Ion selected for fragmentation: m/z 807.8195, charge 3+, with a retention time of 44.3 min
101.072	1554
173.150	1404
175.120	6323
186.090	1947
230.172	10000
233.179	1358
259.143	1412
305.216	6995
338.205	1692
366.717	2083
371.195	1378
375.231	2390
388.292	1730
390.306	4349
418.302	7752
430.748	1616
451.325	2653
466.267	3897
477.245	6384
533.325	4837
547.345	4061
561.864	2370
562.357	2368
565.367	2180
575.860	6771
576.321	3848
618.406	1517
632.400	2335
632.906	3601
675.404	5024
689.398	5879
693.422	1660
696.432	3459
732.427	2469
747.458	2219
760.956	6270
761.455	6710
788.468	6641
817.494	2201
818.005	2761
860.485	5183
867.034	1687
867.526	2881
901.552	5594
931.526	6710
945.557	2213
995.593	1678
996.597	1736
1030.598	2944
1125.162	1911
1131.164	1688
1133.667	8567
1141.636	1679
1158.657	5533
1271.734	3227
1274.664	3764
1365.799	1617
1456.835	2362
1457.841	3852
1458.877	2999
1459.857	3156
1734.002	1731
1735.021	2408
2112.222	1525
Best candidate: [TMTpro]-LDK[TMTpro]GQIQEIVLVGGSTR
Confidence: 99%
Next best: none close
Mods: a TMTpro tag on the N-terminus and a TMTpro tag on K3 | Formula: C94[13C]14H187N25[15N]4O32 | Monoisotopic mass: 2420.4248 Da | Cleavages seen: 12 of 16 | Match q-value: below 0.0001 | Neutral mass: 2420.437 Da | Residues whose order the peaks leave open: G4-Q5, G13-T16
Peaks accounted for: [(101.072, "Q immonium"), (175.120, "y1"), (186.090, "GQ internal"), (259.143, "y2-NH3"), (305.216, "cleaved tag"), (371.195, "IQE internal"), (390.306, "a1"), (418.302, "b1"), (477.245, "y5"), (533.325, "b2"), (575.860, "b5 2+"), (576.321, "y6"), (632.400, "b6 2+"), (632.906, "b6 2+ M+1"), (689.398, "y7"), (696.432, "b7 2+"), (760.956, "b8 2+"), (761.455, "b8 2+ M+1"), (788.468, "y8"), (817.494, "b9 2+"), (867.034, "b10 2+"), (901.552, "y9"), (1030.598, "y10"), (1141.636, "y11-NH3"), (1158.657, "y11"), (1271.734, "y12"), (1456.835, "y14"), (1457.841, "y14 M+1")]

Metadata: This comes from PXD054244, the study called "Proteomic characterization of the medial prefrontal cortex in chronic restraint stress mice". Sample organism: Mus musculus. Recorded for this sample: material: medial prefrontal cortex. Proteolysis was carried out with trypsin. Instrument used: Orbitrap Fusion Lumos.